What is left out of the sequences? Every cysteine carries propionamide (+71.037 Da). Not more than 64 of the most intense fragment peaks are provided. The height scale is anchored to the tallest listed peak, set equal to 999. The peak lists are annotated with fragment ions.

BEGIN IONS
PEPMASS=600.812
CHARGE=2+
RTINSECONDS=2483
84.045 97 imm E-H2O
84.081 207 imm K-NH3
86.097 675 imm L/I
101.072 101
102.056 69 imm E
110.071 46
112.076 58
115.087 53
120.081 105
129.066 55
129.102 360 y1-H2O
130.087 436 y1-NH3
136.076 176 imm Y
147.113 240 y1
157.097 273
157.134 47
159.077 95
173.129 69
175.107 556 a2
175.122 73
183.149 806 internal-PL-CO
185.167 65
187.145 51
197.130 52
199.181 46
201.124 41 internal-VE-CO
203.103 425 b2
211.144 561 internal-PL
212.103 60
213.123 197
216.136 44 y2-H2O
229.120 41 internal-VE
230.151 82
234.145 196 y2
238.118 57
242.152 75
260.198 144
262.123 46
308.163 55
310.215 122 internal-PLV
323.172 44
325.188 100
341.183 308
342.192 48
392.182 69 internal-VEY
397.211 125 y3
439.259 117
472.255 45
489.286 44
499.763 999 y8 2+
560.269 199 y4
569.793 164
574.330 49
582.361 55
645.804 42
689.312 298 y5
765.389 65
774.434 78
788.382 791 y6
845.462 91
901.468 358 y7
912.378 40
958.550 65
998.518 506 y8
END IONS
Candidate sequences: {"TTPLVEYYSK": 0.99}
PTMs: none
Calculated monoisotopic mass: 1199.6074 Da
Intensity explained: 72%
Bond coverage: 8 of 9
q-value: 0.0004
Protein's organism: Bos taurus
Observed mass: 1199.609 Da
Specificity: one end was not made by the enzyme
Stretches of unproven order: none

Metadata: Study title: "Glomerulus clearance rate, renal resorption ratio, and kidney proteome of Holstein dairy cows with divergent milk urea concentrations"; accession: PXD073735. Taxonomy: Bos taurus. Conditions of this sample: strain: German Holstein; material: kidney cortex and medulla; medium: total mixed ration, 15% crude protein. The enzyme used for digestion was trypsin. The mass spectrometer was Q Exactive HF.